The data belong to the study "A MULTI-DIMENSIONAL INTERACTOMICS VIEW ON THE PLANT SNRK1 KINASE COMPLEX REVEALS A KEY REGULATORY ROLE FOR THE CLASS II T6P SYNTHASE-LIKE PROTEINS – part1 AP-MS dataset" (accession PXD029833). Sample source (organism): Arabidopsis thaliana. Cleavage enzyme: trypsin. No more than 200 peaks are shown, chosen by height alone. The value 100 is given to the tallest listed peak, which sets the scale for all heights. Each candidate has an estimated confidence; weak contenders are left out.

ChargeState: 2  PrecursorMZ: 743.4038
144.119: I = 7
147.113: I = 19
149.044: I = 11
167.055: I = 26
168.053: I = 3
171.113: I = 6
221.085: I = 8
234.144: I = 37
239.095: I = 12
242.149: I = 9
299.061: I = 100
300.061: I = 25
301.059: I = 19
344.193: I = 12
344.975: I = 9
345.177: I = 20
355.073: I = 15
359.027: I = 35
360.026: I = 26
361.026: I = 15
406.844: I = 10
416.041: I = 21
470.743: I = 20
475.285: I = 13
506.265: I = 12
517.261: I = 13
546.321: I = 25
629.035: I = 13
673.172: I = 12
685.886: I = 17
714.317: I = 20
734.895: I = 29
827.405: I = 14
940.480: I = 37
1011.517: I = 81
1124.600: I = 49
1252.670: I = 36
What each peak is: 147.113 is y(1), 234.144 is y(2), 242.149 is int. LQ, 344.193 is y(3)-H2O, 345.177 is y(3)-NH3, 470.743 is b(8)++, 475.285 is y(4), 506.265 is b(9)++, 546.321 is y(5), 685.886 is y(12)++, 714.317 is b(6), 734.895 is prec-NH3++, 827.405 is b(7), 940.480 is b(8), 1011.517 is b(9), 1124.600 is b(10), 1252.670 is b(11)
What it could be:
1) DAQRNELLALQSK | 99%
Chemical formula: C62H108N20O22 | Calculated monoisotopic mass: 1484.7947 Da | Precursor error: -1.1 ppm | Matched intensity: 54% | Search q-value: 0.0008 | Order not shown by the fragments: A2-E6